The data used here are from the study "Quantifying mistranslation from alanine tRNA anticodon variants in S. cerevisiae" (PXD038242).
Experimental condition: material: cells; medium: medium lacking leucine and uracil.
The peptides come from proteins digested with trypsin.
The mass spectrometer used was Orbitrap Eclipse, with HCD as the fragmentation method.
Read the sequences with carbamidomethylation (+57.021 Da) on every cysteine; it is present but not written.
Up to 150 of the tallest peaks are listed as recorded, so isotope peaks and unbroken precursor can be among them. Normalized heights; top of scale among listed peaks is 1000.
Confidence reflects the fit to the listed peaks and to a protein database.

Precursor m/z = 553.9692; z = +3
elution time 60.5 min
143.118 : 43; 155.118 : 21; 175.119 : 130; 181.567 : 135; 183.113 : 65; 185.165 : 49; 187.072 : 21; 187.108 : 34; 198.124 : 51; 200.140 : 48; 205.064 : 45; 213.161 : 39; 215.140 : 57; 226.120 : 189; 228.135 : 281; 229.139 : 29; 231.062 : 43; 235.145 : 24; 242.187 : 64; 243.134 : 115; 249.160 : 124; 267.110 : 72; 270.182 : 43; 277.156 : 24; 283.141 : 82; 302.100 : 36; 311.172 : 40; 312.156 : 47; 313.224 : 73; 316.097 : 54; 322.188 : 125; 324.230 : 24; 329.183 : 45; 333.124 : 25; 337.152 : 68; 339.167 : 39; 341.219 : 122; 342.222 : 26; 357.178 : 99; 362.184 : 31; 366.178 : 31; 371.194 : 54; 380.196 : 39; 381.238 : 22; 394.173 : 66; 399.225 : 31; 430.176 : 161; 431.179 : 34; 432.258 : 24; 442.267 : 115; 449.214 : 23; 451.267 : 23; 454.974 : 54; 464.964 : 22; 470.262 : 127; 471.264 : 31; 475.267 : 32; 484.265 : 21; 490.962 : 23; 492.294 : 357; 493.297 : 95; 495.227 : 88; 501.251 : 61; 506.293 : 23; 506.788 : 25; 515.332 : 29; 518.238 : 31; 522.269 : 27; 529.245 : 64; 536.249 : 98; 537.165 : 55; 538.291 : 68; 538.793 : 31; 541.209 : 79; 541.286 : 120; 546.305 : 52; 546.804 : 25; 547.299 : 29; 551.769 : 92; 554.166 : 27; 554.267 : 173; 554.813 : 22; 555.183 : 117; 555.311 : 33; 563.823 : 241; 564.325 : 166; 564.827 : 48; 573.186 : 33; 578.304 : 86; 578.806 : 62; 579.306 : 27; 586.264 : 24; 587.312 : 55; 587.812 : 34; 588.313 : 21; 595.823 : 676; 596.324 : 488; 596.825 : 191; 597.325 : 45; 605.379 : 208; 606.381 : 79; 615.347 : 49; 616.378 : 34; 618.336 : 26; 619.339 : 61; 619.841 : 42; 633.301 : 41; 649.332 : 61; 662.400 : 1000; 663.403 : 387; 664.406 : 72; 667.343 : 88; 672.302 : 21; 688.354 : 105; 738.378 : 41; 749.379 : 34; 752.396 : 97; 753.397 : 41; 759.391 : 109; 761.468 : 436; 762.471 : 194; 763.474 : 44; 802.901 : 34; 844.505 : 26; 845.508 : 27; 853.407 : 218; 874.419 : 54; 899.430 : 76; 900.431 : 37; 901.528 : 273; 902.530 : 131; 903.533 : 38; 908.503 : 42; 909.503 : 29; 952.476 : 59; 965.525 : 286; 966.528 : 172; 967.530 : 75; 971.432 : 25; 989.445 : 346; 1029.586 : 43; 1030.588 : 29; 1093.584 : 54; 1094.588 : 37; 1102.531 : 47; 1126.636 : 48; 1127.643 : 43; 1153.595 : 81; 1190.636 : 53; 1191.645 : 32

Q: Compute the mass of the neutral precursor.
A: 1658.886 Da = 3 × (m/z − 1.00728).

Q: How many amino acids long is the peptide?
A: 15 residues long.

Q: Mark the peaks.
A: y1 +R 175.119; y2 +F 322.188; y3 +K[+42.0106] 492.294; y4 +I 605.379; y5 +G 662.400; y6 +V 761.468; y6(2+) 381.238; y7 +M[+15.9949] 908.503; y8 +G 965.525; y9 +Q 1093.584; y9(2+) 547.299; y10 +P 1190.636; y10(2+) 595.823; b3 +AGV 228.135; b4 +L 341.219; b5 +E 470.262; b8 +PQG 752.396; b9 +M[+15.9949] 899.430; y3-17 475.267; y7-64 844.505; y8-64 901.528; y9-64 1029.586; y10-64 1126.636; y10-64(2+) 563.823; y10-17(2+) 587.312; a3 200.140; a4 313.224; a5 442.267; int VL-28 185.165; int PQ-28 198.124; int GM[+15.9949] 205.064; int VL 213.161; int LE-28 215.140; int PQ 226.120; int LE 243.134; int GVL 270.182; int PQG 283.141; int QGM[+15.9949] 333.124; int GVLE 399.225; int PQGM[+15.9949] 430.176; int PQGM[+15.9949]V 529.245; int PQGM[+15.9949]VG 586.264; Imm-K(ac) 143.118; b3+i 229.139; b4+i 342.222; int PQGM[+15.9949]+i 431.179; b5+i 471.264; y3+i 493.297; y10-64(2+)+i 564.325; y10-64(2+)+2i 564.827; y10-17(2+)+i 587.812; y10-17(2+)+2i 588.313; y10(2+)+i 596.324; y10(2+)+2i 596.825; y10(2+)+3i 597.325; y4+i 606.381; y5+i 663.403; y5+2i 664.406; b8+i 753.397; y6+i 762.471; y6+2i 763.474; y7-64+i 845.508; b9+i 900.431; y8-64+i 902.530; y8-64+2i 903.533; y7+i 909.503; y8+i 966.528; y8+2i 967.530; y9-64+i 1030.588; y9+i 1094.588; y10-64+i 1127.643; y10+i 1191.645

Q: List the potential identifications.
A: AGVLEPQGM[+15.9949]VGIK[+42.0106]FR - very high, 99%

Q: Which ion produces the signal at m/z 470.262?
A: For m/z 470.262, the assignment is b5: the first 5 residues (AGVLE), charge 1+.

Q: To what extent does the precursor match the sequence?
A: The expected m/z is 553.9677, making the error +2.6 ppm.

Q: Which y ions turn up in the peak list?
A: y1, y2, y3, y4, y5, y6, y7, y8, y9 and y10.